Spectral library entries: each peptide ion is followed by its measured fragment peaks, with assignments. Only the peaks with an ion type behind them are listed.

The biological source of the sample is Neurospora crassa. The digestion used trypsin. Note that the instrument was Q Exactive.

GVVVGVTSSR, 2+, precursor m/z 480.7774
112.09 ... 21% R-NH3 immonium
129.10 ... 72% a2
157.10 ... 35% b2
157.11 ... 5% y1-H2O
158.09 ... 34% y1-NH3
175.12 ... 89% y1
245.12 ... 6% y2-NH3
256.17 ... 38% b3
258.14 ... 6% internal-GVT
332.16 ... 5% y3-NH3
349.18 ... 5% y3
450.23 ... 15% y4
549.30 ... 13% y5
606.32 ... 100% y6
705.39 ... 53% y7
804.46 ... 13% y8
Match probability: 99%